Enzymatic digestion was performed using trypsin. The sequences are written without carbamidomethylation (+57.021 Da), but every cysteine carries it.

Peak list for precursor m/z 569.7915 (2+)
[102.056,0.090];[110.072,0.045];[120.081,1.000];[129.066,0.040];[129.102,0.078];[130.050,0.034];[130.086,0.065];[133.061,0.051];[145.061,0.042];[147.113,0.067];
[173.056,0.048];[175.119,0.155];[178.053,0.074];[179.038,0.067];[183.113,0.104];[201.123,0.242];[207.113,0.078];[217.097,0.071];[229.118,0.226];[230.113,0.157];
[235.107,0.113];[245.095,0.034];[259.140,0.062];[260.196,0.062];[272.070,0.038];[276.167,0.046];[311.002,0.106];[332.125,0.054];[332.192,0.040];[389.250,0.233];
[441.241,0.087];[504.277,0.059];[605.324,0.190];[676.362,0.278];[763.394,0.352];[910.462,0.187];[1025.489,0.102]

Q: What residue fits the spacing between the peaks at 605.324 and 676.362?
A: The gap equals 71.038 and corresponds to alanine (A), which has a residue mass of 71.037.

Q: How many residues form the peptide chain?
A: 10 residues in total.

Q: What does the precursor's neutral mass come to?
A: It comes to 1137.568 Da, via (m/z − 1.00728) × 2.

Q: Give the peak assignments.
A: {"immonium F": 120.081, "y1": 175.119, "a2": 201.123, "FS-CO internal": 207.113, "FS-H2O internal": 217.097, "b2": 229.118, "FS internal": 235.107, "y2-NH3": 259.140, "y2": 276.167, "y3": 389.250, "y4": 504.277, "y5": 605.324, "y6": 676.362, "y7": 763.394, "y8": 910.462, "y9": 1025.489}

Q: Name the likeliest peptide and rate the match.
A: LDFSATDLTR (0.99)

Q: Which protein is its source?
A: Meprin A subunit alpha (Mep1a, Q64230), residues 244 to 253.

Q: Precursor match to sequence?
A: Compared with the calculated m/z (569.7906), the error amounts to +1.6 ppm.

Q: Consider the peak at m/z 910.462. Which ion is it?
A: m/z 910.462 is y8: the last 8 residues (FSATDLTR), charge 1+.

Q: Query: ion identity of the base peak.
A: The ion immonium F gives the peak at m/z 120.081; it corresponds to the immonium ion of phenylalanine.